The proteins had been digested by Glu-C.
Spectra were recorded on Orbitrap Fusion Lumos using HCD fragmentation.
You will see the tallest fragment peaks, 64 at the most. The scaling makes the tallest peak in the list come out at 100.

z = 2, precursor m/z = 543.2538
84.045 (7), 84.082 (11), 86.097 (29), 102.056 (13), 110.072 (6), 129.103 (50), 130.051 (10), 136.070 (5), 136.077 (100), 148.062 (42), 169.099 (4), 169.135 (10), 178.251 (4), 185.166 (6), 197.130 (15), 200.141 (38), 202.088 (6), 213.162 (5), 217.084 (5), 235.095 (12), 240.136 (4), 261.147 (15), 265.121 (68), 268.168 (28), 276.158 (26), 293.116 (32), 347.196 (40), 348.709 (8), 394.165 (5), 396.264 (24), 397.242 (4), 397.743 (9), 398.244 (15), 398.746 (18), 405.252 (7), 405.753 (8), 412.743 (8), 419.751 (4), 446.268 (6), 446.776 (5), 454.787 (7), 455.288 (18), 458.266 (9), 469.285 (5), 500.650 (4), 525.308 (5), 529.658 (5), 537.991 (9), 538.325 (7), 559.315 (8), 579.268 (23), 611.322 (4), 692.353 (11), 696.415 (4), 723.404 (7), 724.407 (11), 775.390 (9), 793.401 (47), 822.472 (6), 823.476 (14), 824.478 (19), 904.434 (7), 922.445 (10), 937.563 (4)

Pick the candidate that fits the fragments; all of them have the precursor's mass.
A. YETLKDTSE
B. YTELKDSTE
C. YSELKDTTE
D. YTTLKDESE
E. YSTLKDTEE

Option A. b and y ions matched to peaks: 8 for A, 6 for B, 2 for C, 4 for D and 2 for E.

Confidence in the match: near certain
Fragment assignments: 148.06 [y1], 235.10 [y2], 579.27 [y5], 692.35 [y6], 793.40 [y7], 922.45 [y8], 293.12 [b2], 394.17 [b3], 130.05 [y1-H2O], 217.08 [y2-H2O], 775.39 [y7-H2O], 904.43 [y8-H2O], 265.12 [a2], 458.27 [int TLKD], 84.05 [immonium E-H2O], 84.08 [immonium K-NH3], 86.10 [immonium L/I], 102.06 [immonium E], 136.08 [immonium Y]